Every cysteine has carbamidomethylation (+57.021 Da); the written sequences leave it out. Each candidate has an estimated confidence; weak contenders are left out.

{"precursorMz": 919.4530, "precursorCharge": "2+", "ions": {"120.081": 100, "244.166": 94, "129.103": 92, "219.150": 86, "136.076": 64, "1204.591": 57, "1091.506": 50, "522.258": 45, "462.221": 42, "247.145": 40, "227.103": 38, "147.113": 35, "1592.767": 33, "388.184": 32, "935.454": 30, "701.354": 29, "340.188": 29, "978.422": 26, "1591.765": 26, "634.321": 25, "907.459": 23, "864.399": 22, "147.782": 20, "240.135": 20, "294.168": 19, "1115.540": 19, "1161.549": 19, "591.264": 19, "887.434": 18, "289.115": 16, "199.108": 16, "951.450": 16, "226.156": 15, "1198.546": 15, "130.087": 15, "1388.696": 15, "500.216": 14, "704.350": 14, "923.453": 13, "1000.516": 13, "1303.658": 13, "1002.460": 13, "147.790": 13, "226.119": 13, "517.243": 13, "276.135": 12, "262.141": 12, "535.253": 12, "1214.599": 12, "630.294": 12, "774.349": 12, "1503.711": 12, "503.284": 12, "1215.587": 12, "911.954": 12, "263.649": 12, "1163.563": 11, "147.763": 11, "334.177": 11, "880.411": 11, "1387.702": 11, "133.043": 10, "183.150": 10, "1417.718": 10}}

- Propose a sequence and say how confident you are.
  FVSSNVILNCLEKEDA
Posterior probability: 0.99

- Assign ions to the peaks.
  120.081: imm(F), 133.043: imm(C(cam)), 219.150: a2, 247.145: b2, 289.115: int. SSN, 334.177: b3, 388.184: int. VSSN, 462.221: y4, 517.243: b5-H2O, 535.253: b5, 591.264: y5, 634.321: b6, 704.350: y6, 978.422: y8, 1091.506: y9, 1204.591: y10, 1303.658: y11, 1591.765: y14, 1592.767: y14 isotope

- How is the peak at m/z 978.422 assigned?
  The peak at m/z 978.422 is assigned to y8, which represents the last 8 residues (NCLEKEDA), charge 1+.